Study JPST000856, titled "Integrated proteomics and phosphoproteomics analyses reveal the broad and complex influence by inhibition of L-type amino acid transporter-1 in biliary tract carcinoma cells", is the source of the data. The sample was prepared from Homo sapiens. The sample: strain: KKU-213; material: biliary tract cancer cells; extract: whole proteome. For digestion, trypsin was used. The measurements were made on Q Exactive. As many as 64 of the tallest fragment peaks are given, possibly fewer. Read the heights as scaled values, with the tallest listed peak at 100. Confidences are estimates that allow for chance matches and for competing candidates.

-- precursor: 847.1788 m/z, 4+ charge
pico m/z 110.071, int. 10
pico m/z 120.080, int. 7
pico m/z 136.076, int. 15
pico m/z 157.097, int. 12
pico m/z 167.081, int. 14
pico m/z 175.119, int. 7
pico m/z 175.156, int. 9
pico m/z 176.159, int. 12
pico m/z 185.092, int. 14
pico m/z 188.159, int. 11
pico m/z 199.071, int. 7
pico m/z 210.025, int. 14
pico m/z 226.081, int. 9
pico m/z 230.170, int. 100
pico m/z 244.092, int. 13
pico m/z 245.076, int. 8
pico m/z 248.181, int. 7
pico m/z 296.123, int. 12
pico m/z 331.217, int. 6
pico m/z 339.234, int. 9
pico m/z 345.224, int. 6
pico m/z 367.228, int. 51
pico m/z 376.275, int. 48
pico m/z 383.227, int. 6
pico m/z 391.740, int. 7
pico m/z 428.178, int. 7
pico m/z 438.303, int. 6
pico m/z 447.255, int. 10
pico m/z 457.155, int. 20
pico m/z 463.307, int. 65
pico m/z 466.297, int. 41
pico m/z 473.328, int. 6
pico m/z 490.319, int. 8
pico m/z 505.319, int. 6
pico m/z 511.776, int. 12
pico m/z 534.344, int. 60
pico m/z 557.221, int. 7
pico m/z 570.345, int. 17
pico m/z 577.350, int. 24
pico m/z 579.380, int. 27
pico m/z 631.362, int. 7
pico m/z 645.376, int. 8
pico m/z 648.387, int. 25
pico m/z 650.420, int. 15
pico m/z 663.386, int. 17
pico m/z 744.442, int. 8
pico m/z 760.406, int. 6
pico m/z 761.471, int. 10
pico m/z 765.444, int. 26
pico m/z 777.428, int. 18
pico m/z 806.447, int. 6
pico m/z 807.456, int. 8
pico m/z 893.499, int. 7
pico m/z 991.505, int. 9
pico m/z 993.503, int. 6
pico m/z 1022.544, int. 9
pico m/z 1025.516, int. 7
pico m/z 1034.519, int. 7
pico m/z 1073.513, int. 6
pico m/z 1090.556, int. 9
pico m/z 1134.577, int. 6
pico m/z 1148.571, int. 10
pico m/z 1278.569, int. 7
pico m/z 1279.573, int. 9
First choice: (tmt)-HVIADQEVMETNRVESVEPSENEASK(tmt) 99%
Modified residues: a TMT 6/10/11-plex tag on the N-terminus and a TMT 6/10/11-plex tag on K26
Precursor error: -0.4 ppm
Bonds covered: 15 of 25
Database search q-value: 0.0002
Order not shown by the fragments: V8-S16, V17-E18, S20-E21
Interpreted peaks: 376.275 is y1, 463.307 is y2, 534.344 is y3, 663.386 is y4, 777.428 is y5, 993.503 is y7, 1090.556 is y8, 367.228 is b1, 466.297 is b2, 579.380 is b3, 650.420 is b4, 765.444 is b5, 383.227 is b5++, 893.499 is b6, 447.255 is b6++, 1022.544 is b7, 511.776 is b7++, 1034.519 is b16++, 1148.571 is b18++, 645.376 is y4-H2O, 760.406 is y5-NH3, 1025.516 is b16-H2O++, 339.234 is a1, 438.303 is a2, 157.097 is int(PS-CO), 167.081 is int(PS-H2O), 185.092 is int(PS), 244.092 is int(DQ), 428.178 is int(PSEN), 557.221 is int(PSENE), 110.071 is imm(H), 230.170 is whole tag